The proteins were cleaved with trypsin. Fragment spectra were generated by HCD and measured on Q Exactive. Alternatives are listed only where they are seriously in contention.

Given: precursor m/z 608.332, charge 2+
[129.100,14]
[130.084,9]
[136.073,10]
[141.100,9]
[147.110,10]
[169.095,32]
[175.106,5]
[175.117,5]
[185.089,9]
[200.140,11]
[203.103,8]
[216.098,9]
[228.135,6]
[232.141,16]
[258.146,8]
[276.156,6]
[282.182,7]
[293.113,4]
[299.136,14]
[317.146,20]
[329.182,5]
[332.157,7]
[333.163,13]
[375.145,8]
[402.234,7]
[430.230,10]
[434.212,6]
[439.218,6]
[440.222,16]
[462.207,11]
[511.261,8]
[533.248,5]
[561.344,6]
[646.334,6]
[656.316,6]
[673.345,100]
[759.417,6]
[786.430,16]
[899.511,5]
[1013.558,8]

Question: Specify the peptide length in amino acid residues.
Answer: Number of residues: 11.

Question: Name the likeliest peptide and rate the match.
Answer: TTNLLPAIC[+57.0215]GR
Confidence: 99%

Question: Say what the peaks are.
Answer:
m/z 175.106: a2
m/z 175.117: y1
m/z 185.089: b2-H2O
m/z 200.140: NL-CO internal
m/z 203.103: b2
m/z 216.098: TN internal
m/z 228.135: NL internal
m/z 232.141: y2
m/z 282.182: LPA internal
m/z 299.136: b3-H2O
m/z 317.146: b3
m/z 375.145: y3-NH3
m/z 402.234: a4
m/z 430.230: b4
m/z 656.316: y6-NH3
m/z 673.345: y6
m/z 786.430: y7
m/z 899.511: y8
m/z 1013.558: y9
Probable co-eluting peptide: ITNELIWDGR (2+), giving b3 329.182, y4 533.248, y5 646.334, y6 759.417